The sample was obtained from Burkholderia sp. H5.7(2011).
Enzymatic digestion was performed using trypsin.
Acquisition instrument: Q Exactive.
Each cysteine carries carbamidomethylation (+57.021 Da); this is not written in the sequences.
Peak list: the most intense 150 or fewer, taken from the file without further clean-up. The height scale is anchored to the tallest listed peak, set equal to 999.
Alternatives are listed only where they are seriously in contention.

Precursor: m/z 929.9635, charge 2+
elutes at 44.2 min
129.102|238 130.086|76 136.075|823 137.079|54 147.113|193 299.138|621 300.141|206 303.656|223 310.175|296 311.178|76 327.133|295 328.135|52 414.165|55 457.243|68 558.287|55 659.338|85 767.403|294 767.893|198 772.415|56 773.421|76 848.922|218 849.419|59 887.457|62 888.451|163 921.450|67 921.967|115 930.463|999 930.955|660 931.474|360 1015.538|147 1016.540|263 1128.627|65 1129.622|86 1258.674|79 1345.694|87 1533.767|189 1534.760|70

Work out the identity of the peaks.
ion	m/z
y1	147.11
y2	310.18
y3	457.24
y4	558.29
y5	659.34
y6	772.42
y7	887.46
y8	1015.54
y9	1128.63
b2	327.13
b3	414.17
y1-H2O	129.10
y1-NH3	130.09
a2	299.14
precursor-NH3++	921.45
imm(Y)	136.08
imm(Y) isotope	137.08
a2 isotope	300.14
y2 isotope	311.18
b2 isotope	328.14
y9 isotope	1129.62

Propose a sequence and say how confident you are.
#1 YYSTSEIKDLTTFYK (0.99)

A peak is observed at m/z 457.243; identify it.
m/z 457.243 is y3: the last 3 residues (FYK), charge 1+.

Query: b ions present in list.
b2 and b3.

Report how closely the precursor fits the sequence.
Computed m/z 929.9591, giving +4.7 ppm error.

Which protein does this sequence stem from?
DUF2059 domain-containing protein (VL15_26780, A0A0J5WEB7, Burkholderia cepacia), residues 136 to 150; number of other genes with the same peptide: 6.